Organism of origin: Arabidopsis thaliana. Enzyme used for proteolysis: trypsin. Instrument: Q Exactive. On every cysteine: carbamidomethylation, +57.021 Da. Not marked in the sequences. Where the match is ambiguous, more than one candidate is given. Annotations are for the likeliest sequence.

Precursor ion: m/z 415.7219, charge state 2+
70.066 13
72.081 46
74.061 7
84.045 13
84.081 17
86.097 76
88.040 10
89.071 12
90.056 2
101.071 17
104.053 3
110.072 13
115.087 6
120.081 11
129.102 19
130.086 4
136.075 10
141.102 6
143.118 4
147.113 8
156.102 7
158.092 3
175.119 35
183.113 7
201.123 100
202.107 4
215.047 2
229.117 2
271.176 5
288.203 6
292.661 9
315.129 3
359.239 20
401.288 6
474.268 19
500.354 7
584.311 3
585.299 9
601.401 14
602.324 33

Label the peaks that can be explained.
y1 175.119
y2 288.203
y3 359.239
y4 474.268
y5 602.324
b2 229.117
y1-NH3 158.092
y2-NH3 271.176
y5-H2O 584.311
y5-NH3 585.299
y5-H2O(2+) 292.661
a1 88.040
a2 201.123
int(QDA) 315.129
Q-NH3 immonium 84.045
L/I immonium 86.097
Q immonium 101.071

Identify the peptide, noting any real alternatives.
{"DIQDAIR": 0.98}

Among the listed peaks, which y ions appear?
y1, y2, y3, y4 and y5.

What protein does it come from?
Putative receptor-like protein kinase (At2g37050, Q9ZQC2), residues 903 to 909; number of other genes with the same peptide: 4.

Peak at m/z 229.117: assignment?
m/z 229.117: b2, the first 2 residues (DI), charge 1+.